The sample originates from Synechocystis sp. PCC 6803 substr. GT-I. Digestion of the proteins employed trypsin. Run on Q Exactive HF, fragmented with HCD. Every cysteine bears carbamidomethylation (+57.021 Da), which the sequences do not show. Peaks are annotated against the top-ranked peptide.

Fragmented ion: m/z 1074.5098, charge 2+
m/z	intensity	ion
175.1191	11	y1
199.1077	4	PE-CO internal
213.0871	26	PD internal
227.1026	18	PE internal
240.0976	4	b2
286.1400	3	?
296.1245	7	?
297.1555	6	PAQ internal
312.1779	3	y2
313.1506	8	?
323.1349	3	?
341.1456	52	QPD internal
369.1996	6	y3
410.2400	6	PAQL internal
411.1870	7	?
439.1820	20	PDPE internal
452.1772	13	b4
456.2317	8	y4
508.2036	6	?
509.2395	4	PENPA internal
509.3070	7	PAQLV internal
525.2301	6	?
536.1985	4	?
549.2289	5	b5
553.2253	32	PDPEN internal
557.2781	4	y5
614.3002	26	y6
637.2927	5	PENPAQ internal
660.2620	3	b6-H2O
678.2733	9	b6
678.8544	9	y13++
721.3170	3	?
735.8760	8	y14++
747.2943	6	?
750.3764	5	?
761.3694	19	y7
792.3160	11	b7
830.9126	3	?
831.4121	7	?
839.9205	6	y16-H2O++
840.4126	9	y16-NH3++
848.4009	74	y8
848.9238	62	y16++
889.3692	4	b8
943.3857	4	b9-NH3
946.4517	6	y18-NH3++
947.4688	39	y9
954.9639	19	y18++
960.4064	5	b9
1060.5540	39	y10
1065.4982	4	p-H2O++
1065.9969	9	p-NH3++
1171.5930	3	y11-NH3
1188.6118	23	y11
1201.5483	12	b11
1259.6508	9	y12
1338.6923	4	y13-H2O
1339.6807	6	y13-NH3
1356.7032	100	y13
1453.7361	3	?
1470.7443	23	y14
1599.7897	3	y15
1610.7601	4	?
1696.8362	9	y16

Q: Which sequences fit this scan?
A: [Gln->pyro-Glu]-QQPDPENPAQLVSFGTSGHR
How sure: 99%
Next best: none found

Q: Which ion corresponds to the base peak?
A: At m/z 1356.7032 the ion is y13, which denotes the last 13 residues (PAQLVSFGTSGHR), charge 1+.

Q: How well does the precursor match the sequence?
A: Since the calculated m/z is 1074.5089, the error works out to +0.9 ppm.